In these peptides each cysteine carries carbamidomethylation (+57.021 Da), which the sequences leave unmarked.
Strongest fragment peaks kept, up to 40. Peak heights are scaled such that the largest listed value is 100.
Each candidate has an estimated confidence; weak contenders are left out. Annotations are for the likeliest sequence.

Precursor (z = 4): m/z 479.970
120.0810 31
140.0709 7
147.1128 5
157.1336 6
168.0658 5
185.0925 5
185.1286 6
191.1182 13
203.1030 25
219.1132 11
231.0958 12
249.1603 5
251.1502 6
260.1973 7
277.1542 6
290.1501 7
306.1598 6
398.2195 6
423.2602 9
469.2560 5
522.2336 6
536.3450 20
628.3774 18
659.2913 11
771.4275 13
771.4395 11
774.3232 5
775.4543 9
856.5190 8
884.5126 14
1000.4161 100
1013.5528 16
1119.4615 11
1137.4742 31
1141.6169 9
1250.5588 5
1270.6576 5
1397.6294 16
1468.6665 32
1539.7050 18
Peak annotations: 306.1598 -> y2 +MR, 522.2336 -> y4 +SE, 659.2913 -> y5 +H, 774.3232 -> y6 +D, 1000.4161 -> y8 +PE, 1137.4742 -> y9 +H, 1250.5588 -> y10 +L, 1397.6294 -> y11 +F, 1468.6665 -> y12 +A, 1539.7050 -> y13 +A, 231.0958 -> b2 +TE, 1119.4615 -> y9-H2O, 203.1030 -> a2, 191.1182 -> FA-CO internal, 219.1132 -> FA internal, 251.1502 -> LH internal, 290.1501 -> FAA internal, 398.2195 -> FLH internal, 469.2560 -> AFLH internal, 120.0810 -> immonium F
Sequence: TEFAAFLHPEDHSEMR [0.99]
Calculated monoisotopic mass: 1915.8523 Da
Precursor neutral mass: 1915.851 Da
Order taken from the database: T1-E2, P9-E10, S13-E14, M15-R16

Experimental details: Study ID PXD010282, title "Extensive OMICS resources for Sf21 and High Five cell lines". Species in the dataset: Spodoptera frugiperda and Trichoplusia ni. Experimental condition: strain: High Five; material: cells; extract: tryptic peptides, high pH reversed-phase prefractionated; method: MaxQuant Andromeda peak list, HCD FTMS. For digestion, trypsin was used. These are deconvoluted peaks, so an ion of higher charge, the precursor included, can appear at its 1+ m/z.